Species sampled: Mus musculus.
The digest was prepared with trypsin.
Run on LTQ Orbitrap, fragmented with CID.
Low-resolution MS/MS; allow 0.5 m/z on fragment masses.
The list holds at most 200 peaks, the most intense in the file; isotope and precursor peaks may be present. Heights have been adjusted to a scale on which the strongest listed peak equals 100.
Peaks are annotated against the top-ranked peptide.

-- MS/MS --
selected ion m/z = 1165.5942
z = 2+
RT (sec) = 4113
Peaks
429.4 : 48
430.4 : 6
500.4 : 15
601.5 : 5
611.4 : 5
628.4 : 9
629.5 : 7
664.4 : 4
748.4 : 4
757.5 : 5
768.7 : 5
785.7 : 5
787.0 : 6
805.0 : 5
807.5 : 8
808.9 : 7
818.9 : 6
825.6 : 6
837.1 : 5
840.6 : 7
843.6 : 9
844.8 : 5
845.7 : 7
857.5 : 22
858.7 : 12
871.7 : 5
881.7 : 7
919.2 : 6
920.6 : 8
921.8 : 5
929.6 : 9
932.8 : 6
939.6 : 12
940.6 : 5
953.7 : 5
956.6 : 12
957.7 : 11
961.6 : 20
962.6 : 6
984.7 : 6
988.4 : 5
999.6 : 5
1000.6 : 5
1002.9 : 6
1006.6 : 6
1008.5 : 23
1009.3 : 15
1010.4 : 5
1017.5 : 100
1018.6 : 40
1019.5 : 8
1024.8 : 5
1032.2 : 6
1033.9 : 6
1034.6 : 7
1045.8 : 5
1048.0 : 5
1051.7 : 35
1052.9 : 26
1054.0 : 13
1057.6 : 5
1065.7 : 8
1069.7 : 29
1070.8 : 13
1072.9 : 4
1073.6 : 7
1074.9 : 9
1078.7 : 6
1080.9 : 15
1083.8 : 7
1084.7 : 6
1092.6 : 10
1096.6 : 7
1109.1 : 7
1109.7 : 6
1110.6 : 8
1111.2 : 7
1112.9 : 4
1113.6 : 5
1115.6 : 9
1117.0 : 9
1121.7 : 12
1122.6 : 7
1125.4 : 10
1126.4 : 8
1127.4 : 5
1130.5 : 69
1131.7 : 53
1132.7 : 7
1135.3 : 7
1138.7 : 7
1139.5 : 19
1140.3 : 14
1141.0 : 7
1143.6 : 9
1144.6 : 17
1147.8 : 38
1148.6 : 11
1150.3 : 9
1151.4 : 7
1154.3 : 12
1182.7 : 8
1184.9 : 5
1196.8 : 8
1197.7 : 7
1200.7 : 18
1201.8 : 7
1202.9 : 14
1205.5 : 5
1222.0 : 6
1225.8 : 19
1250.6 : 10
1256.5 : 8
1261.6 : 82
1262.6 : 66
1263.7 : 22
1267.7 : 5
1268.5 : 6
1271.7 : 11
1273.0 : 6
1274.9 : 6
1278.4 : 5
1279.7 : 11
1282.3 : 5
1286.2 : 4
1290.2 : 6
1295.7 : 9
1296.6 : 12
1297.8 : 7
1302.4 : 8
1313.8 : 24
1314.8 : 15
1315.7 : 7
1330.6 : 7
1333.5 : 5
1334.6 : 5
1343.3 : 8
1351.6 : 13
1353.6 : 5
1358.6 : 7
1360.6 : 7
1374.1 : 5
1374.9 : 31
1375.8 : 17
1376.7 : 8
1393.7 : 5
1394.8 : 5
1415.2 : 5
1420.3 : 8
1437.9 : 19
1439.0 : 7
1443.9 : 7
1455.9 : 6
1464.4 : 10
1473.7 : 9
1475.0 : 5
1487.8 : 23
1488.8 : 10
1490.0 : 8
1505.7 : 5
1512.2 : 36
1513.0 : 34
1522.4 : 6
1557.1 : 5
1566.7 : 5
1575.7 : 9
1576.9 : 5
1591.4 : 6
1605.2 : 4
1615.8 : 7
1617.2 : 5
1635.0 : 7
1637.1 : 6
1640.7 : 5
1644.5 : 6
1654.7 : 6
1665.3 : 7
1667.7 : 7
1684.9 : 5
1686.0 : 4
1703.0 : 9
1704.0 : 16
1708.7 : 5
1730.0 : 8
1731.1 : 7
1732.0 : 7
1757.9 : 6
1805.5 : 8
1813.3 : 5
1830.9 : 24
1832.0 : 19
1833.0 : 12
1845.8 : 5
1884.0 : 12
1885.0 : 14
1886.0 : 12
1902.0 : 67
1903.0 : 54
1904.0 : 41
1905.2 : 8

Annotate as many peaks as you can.
| m/z | ion |
|---|---|
| 429.4 | y4 |
| 500.4 | y5 +A |
| 628.4 | y6 +Q |
| 857.5 | y8 +TQ |
| 1017.5 | y9 +C[Carbamidomethyl] |
| 1130.5 | y10 +L |
| 1261.6 | y11 +M |
| 1374.9 | y12 +I |
| 1487.8 | y13 +L |
| 1615.8 | y14 +Q |
| 1730.0 | y15 +N |
| 1080.9 | y19^2 |
| 843.6 | b8 |
| 956.6 | b9 +L |
| 1069.7 | b10 +I |
| 1200.7 | b11 +M |
| 1313.8 | b12 +L |
| 1473.7 | b13 +C[Carbamidomethyl] |
| 1703.0 | b15 +TQ |
| 1830.9 | b16 +Q |
| 1902.0 | b17 +A |
| 611.4 | y6-NH3 |
| 1113.6 | y10-NH3 |
| 939.6 | b9-NH3 |
| 1051.7 | b10-H2O |
| 1182.7 | b11-H2O |
| 1295.7 | b12-H2O |
| 1684.9 | b15-H2O |
| 1884.0 | b17-H2O |
| 430.4 | y4 iso1 |
| 844.8 | b8 iso1 |
| 858.7 | y8 iso1 |
| 940.6 | b9-NH3 iso1 |
| 1018.6 | y9 iso1 |
| 1070.8 | b10 iso1 |
| 1131.7 | y10 iso1 |
| 1201.8 | b11 iso1 |
| 1262.6 | y11 iso1 |
| 1314.8 | b12 iso1 |
| 1375.8 | y12 iso1 |
| 1488.8 | y13 iso1 |
| 1731.1 | y15 iso1 |
| 1832.0 | b16 iso1 |
| 1903.0 | b17 iso1 |

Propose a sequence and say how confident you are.
1. AVTESINQLIMLC[Carbamidomethyl]TQQAPGQK: 0.99

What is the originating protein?
Talin-2 (Tln2, Q71LX4), residues 1344 to 1364.

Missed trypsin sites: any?
No missed sites.

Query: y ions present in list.
y4, y5, y6, y8, y9, y10, y11, y12, y13, y14, y15 and y19.

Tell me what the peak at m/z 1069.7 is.
m/z 1069.7 is due to b10, that is, the first 10 residues (AVTESINQLI), charge 1+.